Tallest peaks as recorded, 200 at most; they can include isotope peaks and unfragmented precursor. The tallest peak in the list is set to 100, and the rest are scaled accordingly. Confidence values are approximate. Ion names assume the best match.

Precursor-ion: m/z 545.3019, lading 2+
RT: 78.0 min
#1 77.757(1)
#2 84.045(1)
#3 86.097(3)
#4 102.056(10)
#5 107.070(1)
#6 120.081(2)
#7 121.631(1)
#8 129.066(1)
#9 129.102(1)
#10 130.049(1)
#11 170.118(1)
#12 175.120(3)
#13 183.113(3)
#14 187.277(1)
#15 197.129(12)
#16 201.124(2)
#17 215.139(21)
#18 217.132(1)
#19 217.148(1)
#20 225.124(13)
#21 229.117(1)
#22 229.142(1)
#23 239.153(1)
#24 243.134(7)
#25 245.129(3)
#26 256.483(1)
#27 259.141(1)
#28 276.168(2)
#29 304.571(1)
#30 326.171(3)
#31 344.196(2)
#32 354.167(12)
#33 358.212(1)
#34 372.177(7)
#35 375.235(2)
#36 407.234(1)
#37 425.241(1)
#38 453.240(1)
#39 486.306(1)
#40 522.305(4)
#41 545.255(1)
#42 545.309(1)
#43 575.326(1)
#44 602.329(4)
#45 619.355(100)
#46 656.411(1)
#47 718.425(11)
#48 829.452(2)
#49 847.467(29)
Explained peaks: 175.120 y1 +R, 276.168 y2 +T, 375.235 y3 +V, 522.305 y4 +F, 619.355 y5 +P, 718.425 y6 +V, 847.467 y7 +E, 243.134 b2 +EI, 372.177 b3 +E, 259.141 y2-NH3, 358.212 y3-NH3, 602.329 y5-NH3, 829.452 y7-H2O, 225.124 b2-H2O, 354.167 b3-H2O, 102.056 a1, 215.139 a2, 183.113 internal VT-H2O, 197.129 internal VP, 201.124 internal VT, 217.132 internal PF-CO, 229.117 internal EV, 245.129 internal PF, 326.171 internal EVP, 344.196 internal VPF, 84.045 imm(E-H2O), 86.097 imm(L/I), 120.081 imm(F)
Proposed sequence: EIEVPFVTR
Confidence: 99%
Monoisotopic mass: 1088.5866 Da
Error: +2.4 ppm
Bonds covered: 7 of 8
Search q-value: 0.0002
From protein: Glia-derived nexin (SERPINE2, P07093)

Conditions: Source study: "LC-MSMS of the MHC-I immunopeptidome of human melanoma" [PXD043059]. This sample is of Homo sapiens origin. Experimental condition: extract: MHC class I immunoprecipitated peptides. A protease was not used on the sample before the peptides were measured. The peptides were measured on orbitrap.